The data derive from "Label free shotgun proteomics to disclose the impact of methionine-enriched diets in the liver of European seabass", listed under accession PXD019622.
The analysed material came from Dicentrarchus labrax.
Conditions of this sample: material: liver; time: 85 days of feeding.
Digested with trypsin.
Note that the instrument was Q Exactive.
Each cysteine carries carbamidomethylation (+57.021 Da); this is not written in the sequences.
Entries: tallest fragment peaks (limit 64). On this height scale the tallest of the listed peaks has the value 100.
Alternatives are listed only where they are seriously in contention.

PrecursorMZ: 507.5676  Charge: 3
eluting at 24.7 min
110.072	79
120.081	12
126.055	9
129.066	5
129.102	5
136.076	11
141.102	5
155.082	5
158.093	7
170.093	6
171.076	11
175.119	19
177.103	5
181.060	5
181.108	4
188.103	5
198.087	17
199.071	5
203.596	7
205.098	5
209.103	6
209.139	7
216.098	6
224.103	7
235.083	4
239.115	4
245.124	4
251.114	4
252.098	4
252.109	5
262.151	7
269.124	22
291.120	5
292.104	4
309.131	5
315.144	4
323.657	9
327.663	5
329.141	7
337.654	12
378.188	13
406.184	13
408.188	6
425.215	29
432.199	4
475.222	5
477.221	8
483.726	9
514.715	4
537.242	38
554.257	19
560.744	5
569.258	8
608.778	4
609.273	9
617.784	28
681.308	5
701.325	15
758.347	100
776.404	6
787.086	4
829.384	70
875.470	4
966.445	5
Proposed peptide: QSAPGNHAGFEYSR
Confidence: high, 99%
Modified residues: none
Formula: C65H93N21O22
Precursor error: +0.4 ppm
Share of listed intensity explained: 80%
Bonds covered: 11 of 13
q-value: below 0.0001
Organism: Dicentrarchus labrax
Precursor neutral mass: 1519.681 Da
Order not fixed by the main ion series: Q1-S2, G5-N6
Explained peaks:
175.119 y1
262.151 y2
425.215 y3
554.257 y4
701.325 y5
758.347 y6
829.384 y7
966.445 y8
483.726 y8^2
569.258 y10^2
617.784 y11^2
216.098 b2
158.093 y1-NH3
245.124 y2-NH3
408.188 y3-NH3
560.744 y10-NH3^2
608.778 y11-H2O^2
609.273 y11-NH3^2
198.087 b2-H2O
199.071 b2-NH3
269.124 b3-H2O
537.242 b6-H2O
337.654 b7-H2O^2
475.222 b10-H2O^2
188.103 a2
129.066 AG internal
155.082 PG internal
177.103 GF-CO internal
181.108 HA-CO internal
205.098 GF internal
209.103 HA internal
252.109 NH internal
309.131 GNH internal
406.184 PGNH internal
477.221 PGNHA internal
110.072 imm(H)
120.081 imm(F)
136.076 imm(Y)